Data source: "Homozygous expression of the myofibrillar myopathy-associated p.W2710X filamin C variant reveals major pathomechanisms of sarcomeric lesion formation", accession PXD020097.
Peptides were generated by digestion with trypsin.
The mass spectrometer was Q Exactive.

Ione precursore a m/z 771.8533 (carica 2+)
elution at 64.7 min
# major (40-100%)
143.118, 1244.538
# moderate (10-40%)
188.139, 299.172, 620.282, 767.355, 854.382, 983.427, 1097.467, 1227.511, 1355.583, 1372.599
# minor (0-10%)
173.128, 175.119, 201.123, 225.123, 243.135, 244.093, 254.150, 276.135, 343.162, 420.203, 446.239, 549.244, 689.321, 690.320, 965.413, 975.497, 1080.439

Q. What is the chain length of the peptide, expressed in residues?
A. It contains 12 residues.

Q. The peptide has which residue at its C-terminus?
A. R (arginine).

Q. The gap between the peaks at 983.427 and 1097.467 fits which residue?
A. Difference 114.040, in line with asparagine (N) (residue mass 114.043).

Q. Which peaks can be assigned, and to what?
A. {"a1": 143.118, "y1": 175.119, "internal NE": 244.093, "internal QF": 276.135, "b2": 299.172, "y3": 420.203, "b3": 446.239, "y4": 549.244, "y5": 620.282, "b5": 689.321, "y6": 767.355, "y7": 854.382, "y8-18": 965.413, "y8": 983.427, "y9-17": 1080.439, "y9": 1097.467, "y10-17": 1227.511, "y10": 1244.538, "y11-17": 1355.583, "y11": 1372.599}

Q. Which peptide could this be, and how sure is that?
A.
1) [Carbamidomethyl]-IQFNESFAEMNR (fairly high)

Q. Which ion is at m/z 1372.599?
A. m/z: 1372.599 | Ion: y11 | Description: the last 11 residues (QFNESFAEMNR), charge 1+

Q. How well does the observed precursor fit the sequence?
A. Error in ppm: -0.8 (calculated m/z 771.8539).

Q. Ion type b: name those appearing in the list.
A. b2, b3 and b5.

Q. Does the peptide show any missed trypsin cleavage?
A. No, none.